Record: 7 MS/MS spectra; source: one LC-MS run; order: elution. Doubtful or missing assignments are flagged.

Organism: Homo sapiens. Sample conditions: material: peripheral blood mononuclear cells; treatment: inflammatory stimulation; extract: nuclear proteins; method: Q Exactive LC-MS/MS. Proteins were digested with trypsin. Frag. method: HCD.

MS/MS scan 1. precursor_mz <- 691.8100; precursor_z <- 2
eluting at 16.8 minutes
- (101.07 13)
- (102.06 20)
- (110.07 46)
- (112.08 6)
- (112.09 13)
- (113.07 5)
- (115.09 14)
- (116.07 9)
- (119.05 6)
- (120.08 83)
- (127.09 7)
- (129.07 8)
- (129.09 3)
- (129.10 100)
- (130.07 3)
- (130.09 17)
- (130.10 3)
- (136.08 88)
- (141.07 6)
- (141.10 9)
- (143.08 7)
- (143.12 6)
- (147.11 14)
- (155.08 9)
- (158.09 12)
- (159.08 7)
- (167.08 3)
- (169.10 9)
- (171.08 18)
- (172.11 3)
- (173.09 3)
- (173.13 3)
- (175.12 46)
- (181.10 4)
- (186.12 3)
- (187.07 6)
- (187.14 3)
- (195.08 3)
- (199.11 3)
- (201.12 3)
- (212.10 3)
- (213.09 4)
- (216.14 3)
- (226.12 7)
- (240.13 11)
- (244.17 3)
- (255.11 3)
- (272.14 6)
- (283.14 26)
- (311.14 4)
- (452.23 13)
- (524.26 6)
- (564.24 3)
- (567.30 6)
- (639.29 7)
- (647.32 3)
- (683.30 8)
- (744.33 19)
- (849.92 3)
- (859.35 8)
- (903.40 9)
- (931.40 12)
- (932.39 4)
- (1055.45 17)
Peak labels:
175.12  y1
452.23  y3
744.33  y5
859.35  y6
311.14  b2
524.26  b4
639.29  b5
931.40  b7
158.09  y1-NH3
272.14  y2-NH3
564.24  y4-NH3
1055.45  y8-NH3
283.14  a2
903.40  a7
683.30  parent-NH3²⁺
102.06  immonium E
112.09  immonium R-NH3
120.08  immonium F
136.08  immonium Y
Likeliest peptide: FYGRDYEYNR (confidence 0.98)

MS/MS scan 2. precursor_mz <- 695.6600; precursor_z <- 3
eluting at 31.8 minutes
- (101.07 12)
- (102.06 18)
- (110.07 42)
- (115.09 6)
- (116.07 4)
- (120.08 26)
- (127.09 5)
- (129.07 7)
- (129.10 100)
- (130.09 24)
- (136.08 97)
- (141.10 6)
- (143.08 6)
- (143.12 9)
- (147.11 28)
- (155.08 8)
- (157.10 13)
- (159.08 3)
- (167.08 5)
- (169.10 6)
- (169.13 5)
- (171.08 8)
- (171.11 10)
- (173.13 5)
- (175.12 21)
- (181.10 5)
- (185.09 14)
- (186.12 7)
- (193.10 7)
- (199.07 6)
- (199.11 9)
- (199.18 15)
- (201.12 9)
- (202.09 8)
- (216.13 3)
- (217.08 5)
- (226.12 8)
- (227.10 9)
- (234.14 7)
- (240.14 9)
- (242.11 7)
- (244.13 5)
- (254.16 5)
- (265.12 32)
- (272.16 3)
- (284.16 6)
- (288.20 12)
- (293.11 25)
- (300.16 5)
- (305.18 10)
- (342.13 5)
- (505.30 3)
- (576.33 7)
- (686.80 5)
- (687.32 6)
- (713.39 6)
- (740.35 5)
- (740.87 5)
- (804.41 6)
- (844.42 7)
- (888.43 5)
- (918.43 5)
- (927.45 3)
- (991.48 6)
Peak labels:
147.11  y1
234.14  y2
305.18  y3
505.30  y5
576.33  y6
713.39  y7
293.11  b2
129.10  y1-H2O
130.09  y1-NH3
216.13  y2-H2O
844.42  y16-H2O²⁺
265.12  a2
143.12  internal VA-CO
157.10  internal SP-CO
159.08  internal AS
167.08  internal SP-H2O
171.11  internal VA
173.13  internal TV-CO
185.09  internal SP
186.12  internal GK
199.07  internal ES-H2O
199.11  internal PE-CO
201.12  internal TV
217.08  internal ES
227.10  internal PE
272.16  internal ATV
342.13  internal PEN(+0.98)
102.06  immonium E
110.07  immonium H
120.08  immonium F
136.08  immonium Y
Likeliest peptide: YESPEN(+0.98)GKSTMFHATVASK (confidence 0.90)

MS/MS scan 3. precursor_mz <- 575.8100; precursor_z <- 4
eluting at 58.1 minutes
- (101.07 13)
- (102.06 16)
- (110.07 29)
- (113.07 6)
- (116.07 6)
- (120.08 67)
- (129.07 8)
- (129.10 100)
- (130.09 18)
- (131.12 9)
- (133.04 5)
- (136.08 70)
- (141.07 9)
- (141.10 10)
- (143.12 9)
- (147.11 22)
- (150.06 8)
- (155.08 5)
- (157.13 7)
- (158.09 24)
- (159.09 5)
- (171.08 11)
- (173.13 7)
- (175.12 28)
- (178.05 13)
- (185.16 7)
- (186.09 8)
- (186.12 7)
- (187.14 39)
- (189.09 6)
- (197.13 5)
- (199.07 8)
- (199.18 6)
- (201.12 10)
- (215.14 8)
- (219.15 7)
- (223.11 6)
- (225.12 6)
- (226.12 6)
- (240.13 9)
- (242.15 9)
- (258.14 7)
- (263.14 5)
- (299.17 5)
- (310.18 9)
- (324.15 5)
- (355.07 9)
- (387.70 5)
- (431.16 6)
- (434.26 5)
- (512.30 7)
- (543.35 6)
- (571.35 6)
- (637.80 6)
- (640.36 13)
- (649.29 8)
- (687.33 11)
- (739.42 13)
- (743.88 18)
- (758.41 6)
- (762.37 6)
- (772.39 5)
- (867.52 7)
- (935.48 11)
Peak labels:
175.12  y1
512.30  y4
640.36  y5
739.42  y6
867.52  y7
434.26  y7²⁺
186.09  b2
299.17  b3
158.09  a2
101.07  immonium Q
102.06  immonium E
110.07  immonium H
Likeliest peptide: NALQQEN(+0.98)HIIDGVKVQVHTR (confidence 0.30); or NALQQENHIIDGVKVQVHTR with an M+1 precursor (confidence 0.20); or NALQQ(+0.98)ENHIIDGVKVQVHTR (confidence 0.20); or NALQ(+0.98)QENHIIDGVKVQVHTR (confidence 0.20)

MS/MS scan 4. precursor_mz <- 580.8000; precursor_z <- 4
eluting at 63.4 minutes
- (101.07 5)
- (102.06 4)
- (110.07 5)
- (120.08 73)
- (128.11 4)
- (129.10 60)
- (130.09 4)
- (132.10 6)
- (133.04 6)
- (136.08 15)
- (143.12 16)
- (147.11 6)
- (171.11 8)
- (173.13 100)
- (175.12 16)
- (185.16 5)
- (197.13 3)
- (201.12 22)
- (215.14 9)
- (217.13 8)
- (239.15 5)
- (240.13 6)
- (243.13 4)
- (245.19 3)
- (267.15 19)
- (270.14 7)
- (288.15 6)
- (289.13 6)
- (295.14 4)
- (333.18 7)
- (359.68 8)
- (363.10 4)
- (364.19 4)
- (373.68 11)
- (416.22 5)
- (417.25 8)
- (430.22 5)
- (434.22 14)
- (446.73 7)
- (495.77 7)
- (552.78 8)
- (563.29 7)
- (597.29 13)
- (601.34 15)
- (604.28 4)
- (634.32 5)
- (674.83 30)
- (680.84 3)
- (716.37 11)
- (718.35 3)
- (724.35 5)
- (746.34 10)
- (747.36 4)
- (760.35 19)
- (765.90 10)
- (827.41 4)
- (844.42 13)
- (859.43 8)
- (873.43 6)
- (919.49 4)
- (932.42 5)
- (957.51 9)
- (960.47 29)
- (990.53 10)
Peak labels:
175.12  y1
417.25  y3
446.73  y7²⁺
552.78  y9²⁺
674.83  y11²⁺
718.35  y6-H2O
359.68  y6-H2O²⁺
844.42  y14-H2O²⁺
239.15  b2-H2O
240.13  b2-NH3
120.08  b2-H2O²⁺
597.29  b5-NH3
101.07  a1
102.06  immonium E
Likeliest peptide: QKLEDQTKPFPDRFGDLER with an M+1 precursor (confidence 0.90)

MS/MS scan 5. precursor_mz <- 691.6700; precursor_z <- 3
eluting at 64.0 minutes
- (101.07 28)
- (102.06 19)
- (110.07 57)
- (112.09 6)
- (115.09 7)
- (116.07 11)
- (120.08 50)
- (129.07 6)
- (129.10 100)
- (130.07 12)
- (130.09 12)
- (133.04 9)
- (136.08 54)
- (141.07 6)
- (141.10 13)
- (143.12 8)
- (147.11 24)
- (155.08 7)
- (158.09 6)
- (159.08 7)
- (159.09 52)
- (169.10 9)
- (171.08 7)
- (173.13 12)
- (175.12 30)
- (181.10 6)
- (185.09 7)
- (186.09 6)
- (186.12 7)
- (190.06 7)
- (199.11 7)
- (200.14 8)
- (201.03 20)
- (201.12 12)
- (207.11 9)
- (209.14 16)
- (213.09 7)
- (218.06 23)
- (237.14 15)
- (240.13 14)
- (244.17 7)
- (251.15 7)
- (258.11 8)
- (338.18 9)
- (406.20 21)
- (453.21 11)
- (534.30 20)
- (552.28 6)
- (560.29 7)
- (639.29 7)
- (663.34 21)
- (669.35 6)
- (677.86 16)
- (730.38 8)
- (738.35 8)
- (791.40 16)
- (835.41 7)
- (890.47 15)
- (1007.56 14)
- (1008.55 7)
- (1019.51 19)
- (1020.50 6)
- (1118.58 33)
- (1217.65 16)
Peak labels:
175.12  y1
406.20  y4
534.30  y5
663.34  y6
791.40  y7
890.47  y8
1019.51  y9
1118.58  y10
1217.65  y11
677.86  y12²⁺
218.06  b2
158.09  y1-NH3
669.35  y12-NH3²⁺
190.06  a2
338.18  internal SIH
453.21  internal DSIH
101.07  immonium Q
102.06  immonium E
110.07  immonium H
112.09  immonium R-NH3
133.04  immonium C(cam)
159.09  immonium W
Likeliest peptide: GC(+57.02)WDSIHVVEVQEKSSGR (confidence 0.90)

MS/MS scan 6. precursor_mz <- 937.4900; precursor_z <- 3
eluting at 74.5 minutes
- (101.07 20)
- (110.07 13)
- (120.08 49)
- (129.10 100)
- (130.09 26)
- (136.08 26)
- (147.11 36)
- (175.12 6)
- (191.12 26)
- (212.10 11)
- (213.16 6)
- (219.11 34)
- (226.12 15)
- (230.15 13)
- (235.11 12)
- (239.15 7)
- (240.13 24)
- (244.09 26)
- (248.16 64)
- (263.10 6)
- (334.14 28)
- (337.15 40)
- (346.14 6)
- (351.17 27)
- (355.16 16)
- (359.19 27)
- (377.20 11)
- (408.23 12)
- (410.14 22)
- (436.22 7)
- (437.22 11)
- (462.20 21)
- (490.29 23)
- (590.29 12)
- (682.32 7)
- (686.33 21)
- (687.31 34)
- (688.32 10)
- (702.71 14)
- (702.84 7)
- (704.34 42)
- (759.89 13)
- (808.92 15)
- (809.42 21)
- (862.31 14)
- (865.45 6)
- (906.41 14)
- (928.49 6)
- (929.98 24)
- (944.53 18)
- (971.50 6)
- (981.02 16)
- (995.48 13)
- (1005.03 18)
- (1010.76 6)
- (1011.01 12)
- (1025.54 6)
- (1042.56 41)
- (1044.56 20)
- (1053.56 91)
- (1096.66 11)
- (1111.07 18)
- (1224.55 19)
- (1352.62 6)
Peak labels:
147.11  y1
248.16  y2
377.20  y3
490.29  y4
1096.66  y10
1005.03  y18²⁺
1053.56  y19²⁺
219.11  b2
334.14  b3
462.20  b4
590.29  b5
704.34  b6
129.10  y1-H2O
130.09  y1-NH3
230.15  y2-H2O
359.19  y3-H2O
1044.56  y19-H2O²⁺
686.33  b6-H2O
687.31  b6-NH3
191.12  a2
212.10  internal NP
213.16  internal LV
244.09  internal DQ
437.22  internal PPNQ
101.07  immonium Q
120.08  immonium F
Likeliest peptide: FADQKNPPNQSSNERPPSLLVIETK with an M+1 precursor (confidence 0.90)

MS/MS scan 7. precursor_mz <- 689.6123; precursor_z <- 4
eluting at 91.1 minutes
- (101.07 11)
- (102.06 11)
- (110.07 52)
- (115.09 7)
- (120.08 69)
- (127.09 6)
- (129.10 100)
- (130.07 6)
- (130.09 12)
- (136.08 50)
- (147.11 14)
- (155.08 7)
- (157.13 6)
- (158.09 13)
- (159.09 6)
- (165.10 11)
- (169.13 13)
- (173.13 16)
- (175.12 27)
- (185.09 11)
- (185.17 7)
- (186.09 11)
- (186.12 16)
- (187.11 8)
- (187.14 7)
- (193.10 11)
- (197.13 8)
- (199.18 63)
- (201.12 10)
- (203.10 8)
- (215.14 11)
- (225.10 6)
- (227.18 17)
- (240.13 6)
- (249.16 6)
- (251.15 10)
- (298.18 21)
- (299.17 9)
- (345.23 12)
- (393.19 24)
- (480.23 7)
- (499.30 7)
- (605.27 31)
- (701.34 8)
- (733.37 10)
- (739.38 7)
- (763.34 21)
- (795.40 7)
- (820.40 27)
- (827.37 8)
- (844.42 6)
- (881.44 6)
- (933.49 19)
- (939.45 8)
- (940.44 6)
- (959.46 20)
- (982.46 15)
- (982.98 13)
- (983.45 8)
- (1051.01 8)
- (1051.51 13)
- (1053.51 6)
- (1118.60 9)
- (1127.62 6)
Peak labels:
175.12  y1
393.19  y3
605.27  y5
733.37  y6
820.40  y7
933.49  y8
1118.60  y10
881.44  y16²⁺
1051.01  y19²⁺
227.18  b2
158.09  y1-NH3
844.42  y15-NH3²⁺
199.18  a2
101.07  immonium Q
102.06  immonium E
110.07  immonium H
1051.51  y19²⁺ isotope
Likeliest peptide: LLTTILHSDGDLTEQGKISKPDMSR (confidence 0.99)